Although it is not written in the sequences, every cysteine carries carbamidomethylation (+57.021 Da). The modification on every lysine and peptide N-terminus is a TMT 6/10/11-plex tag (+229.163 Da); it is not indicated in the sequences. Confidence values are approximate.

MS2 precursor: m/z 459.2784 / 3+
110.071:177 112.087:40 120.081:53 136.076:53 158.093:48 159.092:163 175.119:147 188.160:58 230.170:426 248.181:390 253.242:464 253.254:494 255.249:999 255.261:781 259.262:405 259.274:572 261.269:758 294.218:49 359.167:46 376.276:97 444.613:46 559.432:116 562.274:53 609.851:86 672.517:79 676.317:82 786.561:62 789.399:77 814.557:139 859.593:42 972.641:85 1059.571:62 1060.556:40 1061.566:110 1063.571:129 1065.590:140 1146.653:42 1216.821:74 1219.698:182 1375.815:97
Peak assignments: 230.17 cleaved tag, 159.09 Imm-W, 175.12 y1, 814.56 b3, 559.43 a1, 1375.82 p, 676.32 y5, 672.52 a2, 789.40 y6, 786.56 a3, 562.27 y4, 294.22 b1(2+), 158.09 y1-NH3, 359.17 y3-NH3, 112.09 Imm-R-NH3
Candidate sequences:
* KINWNSR (90%)
Modified residues: only the fixed ones
Monoisotopic mass: 1374.8138 Da
Matched intensity: 20%
Backbone bonds with an ion: 4 of 6
Neutral mass: 1374.813 Da
Residues the ladder does not order: W4-S6

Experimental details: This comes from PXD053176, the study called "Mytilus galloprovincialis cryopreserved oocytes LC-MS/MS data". The sample analysed here came from Mytilus galloprovincialis. Experimental condition: material: oocytes; multiplexed conditions: seawater control, DMSO 1.5 M, ethylene glycol 1.5 M, each cryoprotectant with flash freezing or monitored slow freezing; fraction: 8. The protease used was trypsin. Tandem mass spectra were obtained on LTQ Orbitrap Elite.